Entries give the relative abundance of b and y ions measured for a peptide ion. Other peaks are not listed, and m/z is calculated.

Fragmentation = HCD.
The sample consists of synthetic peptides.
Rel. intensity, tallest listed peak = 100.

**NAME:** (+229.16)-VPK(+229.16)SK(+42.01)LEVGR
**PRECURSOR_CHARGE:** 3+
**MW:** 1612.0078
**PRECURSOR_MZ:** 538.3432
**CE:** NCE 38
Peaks
175.12 : 15 y1
232.14 : 2 y2
329.24 : 39 b1
331.21 : 18 y3
392.28 : 3 b3++
435.79 : 4 b4++
460.25 : 3 y4
520.85 : 19 b5++
573.34 : 4 y5
577.39 : 13 b6++
594.37 : 2 y8++
641.91 : 32 b7++
642.90 : 100 y9++
691.44 : 6 b8++
719.96 : 7 b9++
743.44 : 3 y6
830.47 : 4 y7
$$$$

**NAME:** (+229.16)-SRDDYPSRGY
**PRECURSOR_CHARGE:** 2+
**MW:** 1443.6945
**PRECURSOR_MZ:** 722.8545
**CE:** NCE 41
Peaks
239.10 : 9 y2
317.20 : 5 b1
473.30 : 7 b2
482.24 : 8 y4
579.29 : 40 y5
588.33 : 18 b3
603.81 : 6 b8++
703.36 : 59 b4
742.35 : 100 y6
857.38 : 24 y7
972.41 : 6 y8
$$$$

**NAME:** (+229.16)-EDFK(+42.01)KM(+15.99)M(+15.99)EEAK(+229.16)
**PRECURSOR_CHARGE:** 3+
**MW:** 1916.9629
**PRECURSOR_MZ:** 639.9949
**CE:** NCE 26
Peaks
353.20 : 1 y4++
376.28 : 56 y1
426.72 : 18 y5++
447.31 : 100 y2
460.26 : 18 b5++
500.24 : 36 y6++
533.78 : 24 b6++
576.36 : 91 y3
607.29 : 21 b7++
671.81 : 15 b8++
705.40 : 51 y4
736.34 : 8 b9++
771.85 : 3 b10++
852.43 : 19 y5
919.51 : 12 b5
999.47 : 10 y6
1066.54 : 4 b6
$$$$

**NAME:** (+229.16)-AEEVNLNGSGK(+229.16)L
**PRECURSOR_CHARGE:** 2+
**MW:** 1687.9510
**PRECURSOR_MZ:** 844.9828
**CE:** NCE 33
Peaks
301.21 : 43 b1
430.25 : 64 b2
489.36 : 14 y2
546.38 : 36 y3
559.29 : 100 b3
630.36 : 21 y10++
633.41 : 21 y4
658.36 : 71 b4
690.43 : 57 y5
772.40 : 71 b5
779.44 : 100 b11++
804.48 : 100 y6
885.49 : 50 b6
917.56 : 36 y7
999.53 : 36 b7
1031.60 : 79 y8
1130.67 : 36 y9
1143.58 : 14 b9
1259.72 : 36 y10
1388.76 : 14 y11
$$$$

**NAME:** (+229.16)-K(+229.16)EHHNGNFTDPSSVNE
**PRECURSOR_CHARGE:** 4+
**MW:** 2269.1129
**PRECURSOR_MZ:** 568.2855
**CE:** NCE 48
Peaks
148.06 : 43 y1
262.10 : 34 y2
294.22 : 4 b1++
330.87 : 12 b4+++
358.74 : 41 b2++
368.88 : 31 b5+++
387.89 : 40 b6+++
425.90 : 71 b7+++
427.27 : 100 b3++
474.93 : 12 b8+++
495.80 : 64 b4++
546.95 : 8 b10+++
552.82 : 48 b5++
581.33 : 26 b6++
587.43 : 18 b1
638.35 : 78 b7++
711.89 : 14 b8++
716.47 : 23 b2
762.41 : 2 b9++
819.92 : 22 b10++
853.53 : 21 b3
990.59 : 2 b4
$$$$

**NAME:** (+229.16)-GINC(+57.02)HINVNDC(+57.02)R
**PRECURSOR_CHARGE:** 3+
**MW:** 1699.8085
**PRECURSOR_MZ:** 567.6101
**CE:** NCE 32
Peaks
175.12 : 6 y1
287.19 : 1 b1
335.15 : 92 y2
400.28 : 6 b2
406.21 : 95 b5++
450.18 : 3 y3
462.75 : 26 b6++
514.24 : 6 y8++
514.32 : 22 b3
519.77 : 41 b7++
564.22 : 20 y4
569.31 : 13 b8++
594.26 : 2 y9++
626.33 : 5 b9++
651.28 : 1 y10++
663.29 : 21 y5
674.35 : 71 b4
683.84 : 36 b10++
763.86 : 2 b11++
777.33 : 100 y6
811.41 : 22 b5
890.41 : 42 y7
924.49 : 3 b6
1027.47 : 3 y8
$$$$

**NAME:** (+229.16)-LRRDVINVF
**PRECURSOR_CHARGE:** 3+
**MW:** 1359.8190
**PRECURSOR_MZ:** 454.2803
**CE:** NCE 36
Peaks
166.09 : 31 y1
265.15 : 2 y2
343.25 : 2 b1
385.75 : 21 b4++
435.28 : 16 b5++
491.82 : 14 b6++
499.36 : 4 b2
548.84 : 100 b7++
$$$$

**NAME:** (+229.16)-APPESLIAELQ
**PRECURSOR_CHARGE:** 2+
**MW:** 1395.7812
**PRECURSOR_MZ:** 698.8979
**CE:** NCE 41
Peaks
147.08 : 37 y1
260.16 : 16 y2
301.21 : 22 b1
398.26 : 9 b2
624.36 : 24 b4
711.39 : 93 b5
824.47 : 100 b6
937.56 : 15 b7
1008.59 : 10 b8
1137.64 : 5 b9
$$$$

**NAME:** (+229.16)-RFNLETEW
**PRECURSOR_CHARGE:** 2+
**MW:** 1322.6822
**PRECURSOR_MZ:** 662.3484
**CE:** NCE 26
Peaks
205.10 : 26 y1
334.14 : 2 y2
380.74 : 3 b4++
386.27 : 3 b1
435.19 : 3 y3
445.26 : 32 b5++
495.78 : 15 b6++
560.30 : 100 b7++
647.38 : 4 b3
760.47 : 4 b4
889.51 : 18 b5
990.56 : 11 b6
1119.60 : 29 b7
$$$$

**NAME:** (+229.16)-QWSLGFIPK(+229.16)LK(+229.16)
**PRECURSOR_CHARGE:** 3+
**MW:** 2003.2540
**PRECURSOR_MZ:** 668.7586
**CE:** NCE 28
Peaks
120.08 : 9 Imm-F
358.23 : 21 b1
376.28 : 11 y1
472.34 : 100 y4++
489.36 : 4 y2
528.88 : 14 y5++
544.31 : 6 b2
602.42 : 5 y6++
630.93 : 14 y7++
631.34 : 3 b3
687.47 : 10 y8++
730.98 : 13 y9++
744.42 : 5 b4
758.46 : 6 b9++
801.45 : 10 b5
815.00 : 5 b10++
824.02 : 22 y10++
943.67 : 22 y4
948.51 : 15 b6
1061.60 : 14 b7
$$$$

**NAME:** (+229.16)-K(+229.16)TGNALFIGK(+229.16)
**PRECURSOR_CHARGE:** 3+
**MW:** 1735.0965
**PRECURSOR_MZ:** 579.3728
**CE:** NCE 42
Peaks
294.22 : 6 b1++
344.74 : 4 b2++
373.25 : 9 b3++
376.28 : 22 y1
430.27 : 94 b4++
433.30 : 96 y2
465.79 : 100 b5++
522.33 : 61 b6++
546.38 : 45 y3
587.43 : 6 b1
595.87 : 21 b7++
652.41 : 3 b8++
693.45 : 34 y4
806.53 : 6 y5
859.54 : 10 b4
877.57 : 3 y6
930.58 : 10 b5
991.61 : 1 y7
1043.66 : 7 b6
1048.64 : 2 y8
1149.68 : 3 y9
1190.73 : 3 b7
$$$$

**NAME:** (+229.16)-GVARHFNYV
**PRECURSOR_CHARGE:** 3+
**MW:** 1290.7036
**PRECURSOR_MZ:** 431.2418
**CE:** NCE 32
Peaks
118.09 : 12 y1
281.15 : 6 y2
287.19 : 2 b1
307.20 : 9 b4++
375.73 : 32 b5++
386.26 : 3 b2
449.27 : 22 b6++
457.30 : 2 b3
506.29 : 100 b7++
587.82 : 8 b8++
613.40 : 5 b4
$$$$

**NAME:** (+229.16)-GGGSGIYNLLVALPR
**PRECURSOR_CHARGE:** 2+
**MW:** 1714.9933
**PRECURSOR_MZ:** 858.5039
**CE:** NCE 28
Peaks
175.12 : 14 y1
272.17 : 100 y2
287.19 : 41 b1
344.21 : 24 b2
385.26 : 31 y3
401.23 : 24 b3
456.29 : 47 y4
488.27 : 41 b4
545.29 : 24 b5
555.36 : 37 y5
658.37 : 80 b6
668.45 : 29 y6
781.53 : 10 y7
821.44 : 32 b7
895.57 : 24 y8
935.48 : 39 b8
1048.56 : 42 b9
1058.64 : 39 y9
1161.65 : 24 b10
1228.74 : 20 y11
1331.75 : 24 b12
$$$$